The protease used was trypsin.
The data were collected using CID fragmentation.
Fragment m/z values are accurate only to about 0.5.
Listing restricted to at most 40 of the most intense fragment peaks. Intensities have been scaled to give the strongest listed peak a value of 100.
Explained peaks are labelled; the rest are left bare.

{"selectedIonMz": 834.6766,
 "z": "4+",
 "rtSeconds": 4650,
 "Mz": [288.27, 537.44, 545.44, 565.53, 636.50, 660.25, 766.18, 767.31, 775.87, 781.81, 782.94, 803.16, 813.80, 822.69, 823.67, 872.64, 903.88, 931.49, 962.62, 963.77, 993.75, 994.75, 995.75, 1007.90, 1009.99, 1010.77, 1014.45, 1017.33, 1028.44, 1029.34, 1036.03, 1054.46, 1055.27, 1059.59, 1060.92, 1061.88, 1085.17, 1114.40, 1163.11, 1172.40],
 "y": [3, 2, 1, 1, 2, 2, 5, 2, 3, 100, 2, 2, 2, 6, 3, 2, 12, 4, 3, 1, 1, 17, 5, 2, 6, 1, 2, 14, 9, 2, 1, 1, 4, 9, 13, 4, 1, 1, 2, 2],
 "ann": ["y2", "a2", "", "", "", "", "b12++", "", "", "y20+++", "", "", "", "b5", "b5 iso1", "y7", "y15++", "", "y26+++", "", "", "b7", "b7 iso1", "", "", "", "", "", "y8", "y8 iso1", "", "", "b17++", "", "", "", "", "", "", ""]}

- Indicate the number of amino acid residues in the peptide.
  Length: 27 residues.

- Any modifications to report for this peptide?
  Yes. On the peptide: a TMTpro tag on the N-terminus.

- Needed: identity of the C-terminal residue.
  Residue: arginine (R).

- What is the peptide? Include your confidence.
  (tmtpro)-FLAADGDPARPDGSWTFAQRPTEQELR
Certainty: very strong, 99%

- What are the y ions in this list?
  y2, y7, y8, y15, y20 and y26.

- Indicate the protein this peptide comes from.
  Activator of basal transcription 1 (ABT1, Q9ULW3), residues 195 to 221.

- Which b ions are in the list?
  b5, b7, b12 and b17.

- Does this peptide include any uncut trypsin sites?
  Zero missed sites.